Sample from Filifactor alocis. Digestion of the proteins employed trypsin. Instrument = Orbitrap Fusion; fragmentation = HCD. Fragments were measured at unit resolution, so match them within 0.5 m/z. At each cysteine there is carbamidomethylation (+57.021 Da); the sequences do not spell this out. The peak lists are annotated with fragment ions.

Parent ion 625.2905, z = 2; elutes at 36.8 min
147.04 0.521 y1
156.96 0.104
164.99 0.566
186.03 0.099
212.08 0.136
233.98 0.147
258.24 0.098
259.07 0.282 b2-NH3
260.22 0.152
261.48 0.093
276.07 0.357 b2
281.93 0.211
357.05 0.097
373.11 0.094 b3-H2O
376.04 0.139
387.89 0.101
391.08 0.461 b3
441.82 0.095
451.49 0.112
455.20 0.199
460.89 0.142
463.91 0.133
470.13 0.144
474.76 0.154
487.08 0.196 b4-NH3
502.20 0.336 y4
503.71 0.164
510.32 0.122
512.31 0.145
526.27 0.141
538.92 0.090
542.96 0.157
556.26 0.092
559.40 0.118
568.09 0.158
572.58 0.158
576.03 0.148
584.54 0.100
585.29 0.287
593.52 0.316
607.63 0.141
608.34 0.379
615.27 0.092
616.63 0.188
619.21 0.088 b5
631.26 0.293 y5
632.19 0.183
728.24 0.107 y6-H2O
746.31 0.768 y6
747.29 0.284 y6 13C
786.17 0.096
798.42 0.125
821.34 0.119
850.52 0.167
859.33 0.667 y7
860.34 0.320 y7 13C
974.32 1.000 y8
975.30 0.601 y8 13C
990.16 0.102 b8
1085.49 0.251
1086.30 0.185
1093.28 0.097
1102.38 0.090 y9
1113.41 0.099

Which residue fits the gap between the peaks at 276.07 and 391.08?
A residue mass of 115.03, that of aspartate (D), matches the observed gap of 115.01.

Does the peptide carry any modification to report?
Yes, list oxidation on M1.

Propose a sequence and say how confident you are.
M(+15.99)QDLDENQLK (prob. 99%)

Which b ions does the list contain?
b2, b3, b5 and b8.

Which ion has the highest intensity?
What appears at m/z 974.32 is y8, namely the last 8 residues (DLDENQLK), charge 1+.

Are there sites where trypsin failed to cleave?
No.

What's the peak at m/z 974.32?
The peak at m/z 974.32 is assigned to y8, which represents the last 8 residues (DLDENQLK), charge 1+.